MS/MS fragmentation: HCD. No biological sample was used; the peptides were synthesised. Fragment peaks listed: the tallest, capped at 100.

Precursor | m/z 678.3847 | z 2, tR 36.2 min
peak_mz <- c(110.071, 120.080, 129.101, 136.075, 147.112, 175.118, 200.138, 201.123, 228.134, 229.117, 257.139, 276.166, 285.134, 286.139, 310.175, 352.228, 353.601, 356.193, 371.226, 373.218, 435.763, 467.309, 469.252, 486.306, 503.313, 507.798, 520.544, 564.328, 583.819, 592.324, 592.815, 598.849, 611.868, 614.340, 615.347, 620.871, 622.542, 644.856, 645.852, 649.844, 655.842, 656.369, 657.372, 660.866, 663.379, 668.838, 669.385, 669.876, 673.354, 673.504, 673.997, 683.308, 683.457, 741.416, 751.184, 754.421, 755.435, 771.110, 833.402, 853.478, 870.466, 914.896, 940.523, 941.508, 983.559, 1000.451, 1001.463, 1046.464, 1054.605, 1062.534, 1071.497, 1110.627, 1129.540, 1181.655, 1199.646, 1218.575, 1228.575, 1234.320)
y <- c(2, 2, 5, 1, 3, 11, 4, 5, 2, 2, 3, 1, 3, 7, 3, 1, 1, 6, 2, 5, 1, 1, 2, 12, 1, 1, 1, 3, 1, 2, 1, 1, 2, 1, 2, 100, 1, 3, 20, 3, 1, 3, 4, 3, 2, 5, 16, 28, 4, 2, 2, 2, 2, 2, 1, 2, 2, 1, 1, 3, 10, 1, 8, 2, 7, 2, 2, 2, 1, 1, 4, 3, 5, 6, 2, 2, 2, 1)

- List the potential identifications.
  DLGLSVRELPTR
Reliability: near certain, 99%
Other candidates: none

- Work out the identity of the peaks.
  * 620.87 = y11^2
* 669.88 = p-NH3^2
* 669.39 = p-H2O^2
* 486.31 = y4
* 175.12 = y1
* 870.47 = b8
* 940.52 = y8-NH3
* 286.14 = b3
* 983.56 = b9
* 356.19 = y3-NH3
* 1181.66 = b11
* 201.12 = a2
* 373.22 = y3
* 1110.63 = y10-NH3
* 853.48 = y7-NH3
* 564.33 = y10^2
* 754.42 = y6-NH3
* 229.12 = b2
* 371.23 = internal-LGLS
* 615.35 = y5
* 611.87 = y11-H2O^2
* 741.42 = b7
* 435.76 = y7^2
* 276.17 = y2

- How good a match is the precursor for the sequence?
  The computed m/z is 678.3857; the error is therefore -1.5 ppm.

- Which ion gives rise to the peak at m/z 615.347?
  Peak m/z 615.347 -> y5: the last 5 residues (ELPTR), charge 1+.